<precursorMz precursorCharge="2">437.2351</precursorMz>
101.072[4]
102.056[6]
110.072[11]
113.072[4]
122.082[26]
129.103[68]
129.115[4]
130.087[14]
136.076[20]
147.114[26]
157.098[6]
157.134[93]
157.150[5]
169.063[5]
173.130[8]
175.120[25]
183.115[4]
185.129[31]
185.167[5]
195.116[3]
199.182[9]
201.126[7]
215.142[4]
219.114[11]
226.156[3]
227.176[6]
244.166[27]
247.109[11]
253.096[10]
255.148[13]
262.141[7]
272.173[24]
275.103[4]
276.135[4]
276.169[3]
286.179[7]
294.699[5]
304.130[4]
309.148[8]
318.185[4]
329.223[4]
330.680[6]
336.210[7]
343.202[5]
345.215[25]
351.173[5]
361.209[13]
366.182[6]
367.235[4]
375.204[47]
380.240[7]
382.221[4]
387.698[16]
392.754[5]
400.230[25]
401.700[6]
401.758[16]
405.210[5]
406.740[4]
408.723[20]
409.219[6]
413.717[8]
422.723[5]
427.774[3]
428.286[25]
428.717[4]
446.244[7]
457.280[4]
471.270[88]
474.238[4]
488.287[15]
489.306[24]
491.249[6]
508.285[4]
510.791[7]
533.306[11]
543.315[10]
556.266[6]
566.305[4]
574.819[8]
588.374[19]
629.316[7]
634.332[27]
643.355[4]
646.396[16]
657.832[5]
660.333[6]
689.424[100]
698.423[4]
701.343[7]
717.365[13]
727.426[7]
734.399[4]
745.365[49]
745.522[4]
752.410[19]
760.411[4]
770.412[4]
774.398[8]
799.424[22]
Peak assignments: 175.120 = y1+, 272.173 = y2+, 400.230 = y3+, 471.270 = y4+, 634.332 = y5+, 717.365 = y6+, 408.723 = y7++, 157.098 = b2+, 474.238 = b5+, 255.148 = y2-NH3+, 382.221 = y3-H2O+, 129.103 = a2+, 446.244 = a5+, 428.717 = p-NH3++, 101.072 = Imm-Q, 129.115 = Imm-R, 136.076 = Imm-Y
Ranked matches:
1. GVT[Dehydrated]YAQPR (prob. 90%)
Mods: dehydration on T3; Monoisotopic mass: 872.4505 Da; Precursor error: +5.9 ppm

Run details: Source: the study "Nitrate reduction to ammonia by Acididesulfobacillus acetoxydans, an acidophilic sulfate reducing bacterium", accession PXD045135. Sample origin: Acididesulfobacillus acetoxydans. Sample details: strain: DSM 29876; material: cells; medium: anoxic basal medium with glycerol and yeast extract; time: mid-exponential phase; treatment: nitrate as electron acceptor (20 mM nitrate). Proteins were cut into peptides with trypsin. The peptide ions were fragmented by HCD; the mass spectrometer was Orbitrap Exploris 480.